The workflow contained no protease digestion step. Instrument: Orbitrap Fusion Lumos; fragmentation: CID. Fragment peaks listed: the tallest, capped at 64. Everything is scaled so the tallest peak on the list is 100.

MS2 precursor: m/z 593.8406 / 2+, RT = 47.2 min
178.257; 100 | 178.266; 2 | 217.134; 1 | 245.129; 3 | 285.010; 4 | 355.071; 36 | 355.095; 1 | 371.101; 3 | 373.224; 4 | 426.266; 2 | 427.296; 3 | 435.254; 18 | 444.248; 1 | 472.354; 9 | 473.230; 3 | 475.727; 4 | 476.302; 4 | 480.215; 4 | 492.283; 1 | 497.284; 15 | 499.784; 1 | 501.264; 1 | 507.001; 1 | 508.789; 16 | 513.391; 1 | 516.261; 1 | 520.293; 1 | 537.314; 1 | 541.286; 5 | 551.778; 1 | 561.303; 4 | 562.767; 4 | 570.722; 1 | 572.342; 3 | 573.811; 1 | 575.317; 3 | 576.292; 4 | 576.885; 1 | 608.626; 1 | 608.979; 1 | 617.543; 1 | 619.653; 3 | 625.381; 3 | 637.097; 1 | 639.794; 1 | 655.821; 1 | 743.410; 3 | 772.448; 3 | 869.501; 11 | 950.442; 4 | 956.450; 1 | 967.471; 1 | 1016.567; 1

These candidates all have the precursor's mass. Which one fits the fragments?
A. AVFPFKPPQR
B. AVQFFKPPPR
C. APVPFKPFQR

AVFPFKPPQR, option A.

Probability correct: 0.99
Ions assigned:
  373.224 int(PFK)
  435.254 y7²⁺
  497.284 y4
  508.789 y8²⁺
  520.293 int(FPFK)
  625.381 y5
  772.448 y6
  869.501 y7
  1016.567 y8